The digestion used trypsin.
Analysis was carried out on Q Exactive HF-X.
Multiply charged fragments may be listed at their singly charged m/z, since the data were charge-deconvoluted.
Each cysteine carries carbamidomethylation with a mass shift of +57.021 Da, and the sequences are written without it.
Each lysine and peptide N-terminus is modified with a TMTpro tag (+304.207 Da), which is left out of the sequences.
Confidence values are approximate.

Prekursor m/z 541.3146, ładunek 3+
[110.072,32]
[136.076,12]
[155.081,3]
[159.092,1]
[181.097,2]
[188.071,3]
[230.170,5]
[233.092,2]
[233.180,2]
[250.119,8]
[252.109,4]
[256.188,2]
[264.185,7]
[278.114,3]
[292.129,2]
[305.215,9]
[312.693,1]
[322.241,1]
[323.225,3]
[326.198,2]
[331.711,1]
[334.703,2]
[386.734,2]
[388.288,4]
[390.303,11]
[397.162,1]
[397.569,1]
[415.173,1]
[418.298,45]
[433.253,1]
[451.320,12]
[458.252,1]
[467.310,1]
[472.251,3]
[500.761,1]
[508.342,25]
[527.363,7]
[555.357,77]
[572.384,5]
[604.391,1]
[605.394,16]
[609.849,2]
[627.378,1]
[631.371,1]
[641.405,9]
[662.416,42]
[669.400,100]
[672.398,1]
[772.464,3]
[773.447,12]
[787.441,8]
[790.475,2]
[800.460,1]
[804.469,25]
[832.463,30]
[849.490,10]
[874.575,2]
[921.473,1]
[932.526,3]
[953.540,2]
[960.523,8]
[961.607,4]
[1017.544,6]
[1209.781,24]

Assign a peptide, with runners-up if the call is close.
IHNYQGPGK
Posterior probability: 99%

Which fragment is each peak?
451.320 y1, 508.342 y2, 605.394 y3, 662.416 y4, 331.711 y4++, 790.475 y5, 953.540 y6, 418.298 b1, 555.357 b2, 669.400 b3, 832.463 b4, 960.523 b5, 1017.544 b6, 773.447 y5-NH3, 326.198 b3-H2O++, 472.251 b5-NH3++, 500.761 b6-NH3++, 390.303 a1, 527.363 a2, 641.405 a3, 804.469 a4, 932.526 a5, 155.081 internal-GP, 250.119 internal-NY-CO, 252.109 internal-HN, 278.114 internal-NY, 292.129 internal-YQ, 415.173 internal-HNY, 110.072 imm H, 136.076 imm Y, 305.215 cleaved tag

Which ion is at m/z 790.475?
m/z 790.475: y5, the last 5 residues (QGPGK), charge 1+.

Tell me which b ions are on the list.
b1, b2, b3, b4, b5 and b6.

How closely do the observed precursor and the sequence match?
The theoretical m/z is 541.3150, which gives an error of -0.8 ppm.